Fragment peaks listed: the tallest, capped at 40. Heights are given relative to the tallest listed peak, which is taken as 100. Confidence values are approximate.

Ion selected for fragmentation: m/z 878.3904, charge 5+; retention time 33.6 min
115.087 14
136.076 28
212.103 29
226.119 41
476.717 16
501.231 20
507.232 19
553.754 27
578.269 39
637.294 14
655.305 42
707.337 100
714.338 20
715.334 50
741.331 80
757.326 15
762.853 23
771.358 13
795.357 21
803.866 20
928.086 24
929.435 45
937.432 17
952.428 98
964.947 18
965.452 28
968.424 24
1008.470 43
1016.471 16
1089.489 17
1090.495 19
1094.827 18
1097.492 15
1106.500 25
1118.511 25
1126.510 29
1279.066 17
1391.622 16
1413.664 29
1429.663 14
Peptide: SNPHAAYPNPGPSTSQPQSSM(+15.99)GYSATSQQPPQYSHQTHRY (prob. 90%)
Modifications: oxidation on M21
Precursor mass error: -4.9 ppm
Source protein: Cyclin-dependent kinase 8 (CDK8, P49336)
Neutral mass: 4386.916 Da
Stretches of unproven order: S1-A5, P8-N9, P10-G11, P12-T14, S15-Q16, P17-Q18, S19-M21, G22-Y23, T26-Q28, P30-Y40
Peak assignments: 136.076: Imm-Y; 212.103: int(NP); 226.119: int(QP); 476.717: b9++; 501.231: int(PSTSQ); 507.232: b5; 553.754: b11++; 578.269: b6; 707.337: y11++; 741.331: b7; 762.853: y12-NH3++; 771.358: y12++; 795.357: b16-NH3++; 803.866: b16++; 928.086: y24+++; 929.435: y15++; 952.428: b9; 964.947: y16++; 965.452: y16++ M+1; 1008.470: y17++; 1094.827: y29+++; 1106.500: b11; 1118.511: y19++; 1279.066: y22++; 1391.622: b14; 1413.664: y11

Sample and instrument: The specimen is from Homo sapiens. The fragments were produced by HCD.